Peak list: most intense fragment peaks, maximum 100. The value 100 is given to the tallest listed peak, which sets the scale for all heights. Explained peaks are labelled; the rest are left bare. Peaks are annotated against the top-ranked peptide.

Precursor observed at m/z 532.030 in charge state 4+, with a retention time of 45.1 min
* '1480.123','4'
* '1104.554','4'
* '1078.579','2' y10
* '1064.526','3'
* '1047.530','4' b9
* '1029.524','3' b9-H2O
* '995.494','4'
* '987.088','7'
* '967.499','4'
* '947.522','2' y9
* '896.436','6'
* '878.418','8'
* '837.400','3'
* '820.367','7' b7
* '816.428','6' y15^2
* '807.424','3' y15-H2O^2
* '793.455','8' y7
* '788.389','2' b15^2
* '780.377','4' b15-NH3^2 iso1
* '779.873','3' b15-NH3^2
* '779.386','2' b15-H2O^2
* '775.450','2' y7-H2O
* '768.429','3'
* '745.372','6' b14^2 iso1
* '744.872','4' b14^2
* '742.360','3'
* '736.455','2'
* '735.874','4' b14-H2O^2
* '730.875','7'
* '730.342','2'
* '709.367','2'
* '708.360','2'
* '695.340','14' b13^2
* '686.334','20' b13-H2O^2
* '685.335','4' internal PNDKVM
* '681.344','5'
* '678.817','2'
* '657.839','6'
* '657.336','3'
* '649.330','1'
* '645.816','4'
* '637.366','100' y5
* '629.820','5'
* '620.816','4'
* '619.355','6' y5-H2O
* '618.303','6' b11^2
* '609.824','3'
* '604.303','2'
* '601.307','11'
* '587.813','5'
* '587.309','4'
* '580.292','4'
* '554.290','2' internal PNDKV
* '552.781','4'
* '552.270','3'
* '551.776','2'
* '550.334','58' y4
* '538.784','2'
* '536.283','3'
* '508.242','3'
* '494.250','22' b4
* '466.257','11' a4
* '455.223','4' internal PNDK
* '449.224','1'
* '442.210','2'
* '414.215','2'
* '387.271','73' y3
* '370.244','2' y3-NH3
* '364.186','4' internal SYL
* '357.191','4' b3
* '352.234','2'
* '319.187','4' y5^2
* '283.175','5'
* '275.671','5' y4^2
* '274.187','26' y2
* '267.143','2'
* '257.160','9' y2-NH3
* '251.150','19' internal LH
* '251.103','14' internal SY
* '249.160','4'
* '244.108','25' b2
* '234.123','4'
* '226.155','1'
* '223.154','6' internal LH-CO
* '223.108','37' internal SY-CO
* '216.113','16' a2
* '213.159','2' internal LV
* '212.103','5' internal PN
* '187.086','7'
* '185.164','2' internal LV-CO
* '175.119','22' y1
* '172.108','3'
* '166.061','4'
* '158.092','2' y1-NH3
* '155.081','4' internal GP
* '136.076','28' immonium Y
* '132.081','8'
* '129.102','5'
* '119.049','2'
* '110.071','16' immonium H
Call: GWLHPNDKVMGPGVSYLVR
Chance of being right: 99%
Modified residues: none | Monoisotopic mass: 2124.0939 Da | Bond coverage: 14 of 18 | Protein: SHC-transforming protein 1 (SHC1, P29353) | Species: Homo sapiens | Precursor neutral mass: 2124.091 Da | Residues the ladder does not order: G1-W2, P5-D7, K8-V9

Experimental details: Sample from Homo sapiens. Protein digestion was performed with trypsin. The peptide ions were fragmented by HCD.